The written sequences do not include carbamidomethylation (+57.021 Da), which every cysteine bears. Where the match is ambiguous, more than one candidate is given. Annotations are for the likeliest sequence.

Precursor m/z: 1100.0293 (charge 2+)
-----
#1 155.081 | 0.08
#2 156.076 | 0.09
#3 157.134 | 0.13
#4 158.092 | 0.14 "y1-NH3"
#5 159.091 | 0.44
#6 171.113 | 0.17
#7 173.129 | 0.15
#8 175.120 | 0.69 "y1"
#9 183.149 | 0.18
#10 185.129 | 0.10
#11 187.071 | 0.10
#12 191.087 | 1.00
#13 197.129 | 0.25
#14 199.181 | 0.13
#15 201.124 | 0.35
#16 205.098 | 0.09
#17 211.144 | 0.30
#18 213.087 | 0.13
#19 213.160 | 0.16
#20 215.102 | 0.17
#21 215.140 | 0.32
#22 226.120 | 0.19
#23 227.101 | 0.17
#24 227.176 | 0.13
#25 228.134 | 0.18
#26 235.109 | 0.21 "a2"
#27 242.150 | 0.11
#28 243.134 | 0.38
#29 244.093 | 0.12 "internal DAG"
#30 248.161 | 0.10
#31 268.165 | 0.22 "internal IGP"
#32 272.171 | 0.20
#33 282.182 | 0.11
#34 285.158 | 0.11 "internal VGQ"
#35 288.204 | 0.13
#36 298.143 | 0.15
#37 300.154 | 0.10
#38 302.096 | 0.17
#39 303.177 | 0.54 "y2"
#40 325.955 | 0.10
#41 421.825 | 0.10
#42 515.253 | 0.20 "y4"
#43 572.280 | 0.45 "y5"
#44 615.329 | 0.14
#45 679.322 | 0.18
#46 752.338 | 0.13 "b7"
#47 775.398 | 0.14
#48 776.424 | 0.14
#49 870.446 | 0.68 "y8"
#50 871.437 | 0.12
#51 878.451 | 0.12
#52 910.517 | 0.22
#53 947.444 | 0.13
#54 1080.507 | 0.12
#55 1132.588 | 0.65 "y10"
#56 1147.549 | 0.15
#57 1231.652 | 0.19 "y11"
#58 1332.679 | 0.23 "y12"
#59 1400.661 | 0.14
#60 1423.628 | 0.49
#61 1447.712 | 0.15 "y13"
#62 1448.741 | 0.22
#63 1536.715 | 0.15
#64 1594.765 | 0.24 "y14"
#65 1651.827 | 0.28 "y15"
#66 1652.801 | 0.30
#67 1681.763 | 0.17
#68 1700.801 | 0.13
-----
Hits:
  DFVDAGFDTVYVGQIGPDQR | 90%
Theoretical neutral mass: 2198.0280 Da; Error: +7.3 ppm; Bonds covered: 11 of 19; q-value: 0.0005; Protein: F420-dependent glucose-6-phosphate dehydrogenase (fgd4, A0ABY3YWL5); Residues: 283-302; Protein's organism: Streptomyces rimosus; Neutral mass: 2198.044 Da; Order not shown by the fragments: D1-A5, Y11-V12, G13-I15, P17-D18

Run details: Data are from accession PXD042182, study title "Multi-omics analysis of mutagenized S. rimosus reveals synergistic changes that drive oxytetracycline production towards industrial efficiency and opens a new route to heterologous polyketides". The sample comes from Streptomyces rimosus subsp. rimosus. Sample conditions: material: cells. The peptides come from proteins digested with trypsin. The peptides were measured on Q Exactive HF. Charge deconvolution was applied to those fragments whose charge was readable.